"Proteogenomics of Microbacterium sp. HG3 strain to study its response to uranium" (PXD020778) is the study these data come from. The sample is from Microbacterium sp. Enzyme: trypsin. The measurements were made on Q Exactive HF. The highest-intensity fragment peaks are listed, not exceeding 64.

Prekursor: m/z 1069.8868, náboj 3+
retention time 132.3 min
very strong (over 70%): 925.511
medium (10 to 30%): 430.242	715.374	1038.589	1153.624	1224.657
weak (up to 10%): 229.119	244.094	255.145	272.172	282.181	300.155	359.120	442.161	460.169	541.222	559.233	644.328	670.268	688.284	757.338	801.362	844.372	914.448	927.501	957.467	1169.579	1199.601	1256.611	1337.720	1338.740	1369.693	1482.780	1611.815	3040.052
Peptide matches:
1. DGADTVELLSGDVRDVDLLADIPLAVDGTPR: 0.99
Mods: none; Precursor error: +2.5 ppm; Matched intensity: 82%; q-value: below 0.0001; Neutral mass: 3206.639 Da; Residues whose order the peaks leave open: D1-A3, S10-L19, P23-L24, A25-D27, G28-T29, P30-R31
Explained peaks:
ion	m/z
y2	272.172
y4	430.242
y7	715.374
y9	925.511
y10	1038.589
y11	1153.624
y12	1224.657
y28++	1482.780
b3	244.094
b4	359.120
b5	460.169
b6	559.233
b7	688.284
b8	801.362
b9	914.448
y2-NH3	255.145
b5-H2O	442.161
b6-H2O	541.222
b7-H2O	670.268
internal-VE	229.119
internal-PLA	282.181
internal-LAD	300.155